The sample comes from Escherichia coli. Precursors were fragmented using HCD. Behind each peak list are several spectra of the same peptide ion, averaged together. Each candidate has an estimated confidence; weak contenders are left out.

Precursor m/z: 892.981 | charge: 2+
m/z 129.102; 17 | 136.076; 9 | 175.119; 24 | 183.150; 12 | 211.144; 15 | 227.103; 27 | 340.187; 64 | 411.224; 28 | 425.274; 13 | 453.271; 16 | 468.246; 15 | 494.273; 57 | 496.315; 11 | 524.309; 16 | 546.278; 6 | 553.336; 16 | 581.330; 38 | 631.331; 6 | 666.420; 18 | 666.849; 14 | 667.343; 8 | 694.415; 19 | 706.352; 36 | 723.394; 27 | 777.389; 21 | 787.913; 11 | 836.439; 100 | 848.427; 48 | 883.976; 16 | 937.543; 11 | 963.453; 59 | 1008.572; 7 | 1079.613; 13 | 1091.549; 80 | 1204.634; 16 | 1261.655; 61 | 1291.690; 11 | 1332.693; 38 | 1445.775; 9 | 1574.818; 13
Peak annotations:
- y1+, 175.119
- a2+, 183.150
- b2+, 211.144
- PE internal, 227.103
- b3+, 340.187
- PELA internal, 411.224
- a4+, 425.274
- b4+, 453.271
- PELAG internal, 468.246
- y4+, 494.273
- a5+, 496.315
- b5+, 524.309
- y10++, 546.278
- a6+, 553.336
- b6+, 581.330
- y12++, 631.331
- a7+, 666.420
- y13++, 666.849
- y13++ M+1, 667.343
- b7+, 694.415
- y6+, 706.352
- y14++, 723.394
- y7+, 777.389
- y15++, 787.913
- y16++, 836.439
- y8+, 848.427
- precursor-H2O++, 883.976
- b9+, 937.543
- y9+, 963.453
- b10+, 1008.572
- b11+, 1079.613
- y10+, 1091.549
- y11+, 1204.634
- y12+, 1261.655
- b13+, 1291.690
- y13+, 1332.693
- y14+, 1445.775
- y15+, 1574.818
Candidates:
#1 IPELAGIKDAAPDATFR (prob. 0.99)
Mods: none; Chemical formula: C80H129N21O25; Calculated monoisotopic mass: 1783.9468 Da; Matched intensity: 97%; Residues the ladder does not order: P12-D13, A14-F16